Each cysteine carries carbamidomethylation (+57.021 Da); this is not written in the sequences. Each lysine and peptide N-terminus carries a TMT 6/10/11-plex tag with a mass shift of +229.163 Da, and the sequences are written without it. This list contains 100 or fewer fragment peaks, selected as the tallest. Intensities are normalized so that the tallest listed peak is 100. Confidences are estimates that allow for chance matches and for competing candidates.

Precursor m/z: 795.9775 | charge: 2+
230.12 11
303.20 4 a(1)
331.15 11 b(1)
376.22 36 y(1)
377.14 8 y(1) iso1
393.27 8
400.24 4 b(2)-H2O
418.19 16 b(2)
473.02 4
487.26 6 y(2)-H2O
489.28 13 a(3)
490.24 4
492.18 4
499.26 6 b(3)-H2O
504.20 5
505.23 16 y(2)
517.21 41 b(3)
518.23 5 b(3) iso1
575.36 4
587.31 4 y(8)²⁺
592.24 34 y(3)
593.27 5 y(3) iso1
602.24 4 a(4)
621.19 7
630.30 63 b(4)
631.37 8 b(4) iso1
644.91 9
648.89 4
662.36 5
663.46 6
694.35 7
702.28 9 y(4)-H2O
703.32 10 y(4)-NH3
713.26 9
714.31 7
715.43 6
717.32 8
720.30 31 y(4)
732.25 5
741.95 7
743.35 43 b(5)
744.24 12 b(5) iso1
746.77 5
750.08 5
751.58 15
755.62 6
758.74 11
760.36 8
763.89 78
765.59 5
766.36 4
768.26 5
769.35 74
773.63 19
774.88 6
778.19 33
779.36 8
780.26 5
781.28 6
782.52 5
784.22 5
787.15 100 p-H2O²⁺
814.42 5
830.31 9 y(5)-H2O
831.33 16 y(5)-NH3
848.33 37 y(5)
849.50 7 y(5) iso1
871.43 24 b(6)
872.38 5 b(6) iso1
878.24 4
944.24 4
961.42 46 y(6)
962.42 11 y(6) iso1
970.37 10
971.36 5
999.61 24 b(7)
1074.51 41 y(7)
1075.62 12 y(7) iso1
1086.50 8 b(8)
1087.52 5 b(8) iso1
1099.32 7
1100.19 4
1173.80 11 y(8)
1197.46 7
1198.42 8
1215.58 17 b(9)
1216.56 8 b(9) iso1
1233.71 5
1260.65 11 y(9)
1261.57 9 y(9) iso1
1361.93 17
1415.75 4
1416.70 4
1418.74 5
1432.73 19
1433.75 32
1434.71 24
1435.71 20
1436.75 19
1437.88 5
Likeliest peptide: TSVLLQQSEK - 99%
Chemical formula: C64[13C]8H125N15[15N]2O22; Explained intensity: 56%; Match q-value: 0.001; Protein: Desmoglein-2 (DSG2, Q14126); Organism: Homo sapiens; Measured neutral mass: 1589.940 Da; Termini: one end was not made by the enzyme; Order taken from the database: none

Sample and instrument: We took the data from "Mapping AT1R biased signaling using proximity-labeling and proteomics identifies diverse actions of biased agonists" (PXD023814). The specimen is from Homo sapiens. Experimental condition: material: cells (streptavidin-enriched proximity-labeled proteins); genotype: doxycycline-inducible AT1R-APEX overexpression; extract: biotin-streptavidin enrichment; method: TMT multiplexed labeling, Orbitrap. Peptides were produced with trypsin as the protease. How were the ions fragmented? By CID. Fragments were measured at unit resolution, so match them within 0.5 m/z.